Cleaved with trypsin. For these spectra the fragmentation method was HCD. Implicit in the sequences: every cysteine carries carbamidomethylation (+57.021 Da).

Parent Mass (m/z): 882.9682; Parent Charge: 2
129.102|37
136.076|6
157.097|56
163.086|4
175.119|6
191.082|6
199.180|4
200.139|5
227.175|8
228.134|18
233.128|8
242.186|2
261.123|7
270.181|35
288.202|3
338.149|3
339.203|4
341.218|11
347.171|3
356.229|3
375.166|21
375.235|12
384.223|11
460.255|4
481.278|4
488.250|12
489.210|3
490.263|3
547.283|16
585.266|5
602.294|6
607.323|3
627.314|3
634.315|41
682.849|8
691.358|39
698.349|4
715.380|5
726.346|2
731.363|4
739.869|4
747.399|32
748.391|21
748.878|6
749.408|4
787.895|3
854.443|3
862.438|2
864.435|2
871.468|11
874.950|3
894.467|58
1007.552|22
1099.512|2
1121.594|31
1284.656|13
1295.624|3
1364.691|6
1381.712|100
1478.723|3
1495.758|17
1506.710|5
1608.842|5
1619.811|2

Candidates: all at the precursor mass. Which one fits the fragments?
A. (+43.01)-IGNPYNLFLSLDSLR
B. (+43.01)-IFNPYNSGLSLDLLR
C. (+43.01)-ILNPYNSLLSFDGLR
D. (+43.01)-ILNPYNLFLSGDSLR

Final answer: D, (+43.01)-ILNPYNLFLSGDSLR. Matched b and y ion counts: 6 for A, 4 for B, 16 for C and 20 for D.

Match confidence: 99%
Identified fragments:
- 175.119: y1
- 288.202: y2
- 375.235: y3
- 490.263: y4
- 547.283: y5
- 634.315: y6
- 747.399: y7
- 894.467: y8
- 1007.552: y9
- 1121.594: y10
- 1284.656: y11
- 1381.712: y12
- 691.358: y12²⁺
- 1495.758: y13
- 1608.842: y14
- 157.097: b1
- 270.181: b2
- 384.223: b3
- 481.278: b4
- 871.468: b7
- 1364.691: y12-NH3
- 682.849: y12-NH3²⁺
- 1478.723: y13-NH3
- 739.869: y13-NH3²⁺
- 627.314: b5-NH3
- 854.443: b7-NH3
- 129.102: a1
- 242.186: a2
- 356.229: a3
- 200.139: internal LN-CO
- 228.134: internal LN
- 233.128: internal PY-CO
- 261.123: internal PY
- 375.166: internal NPY
- 488.250: internal LNPY
- 489.210: internal NPYN
- 136.076: imm(Y)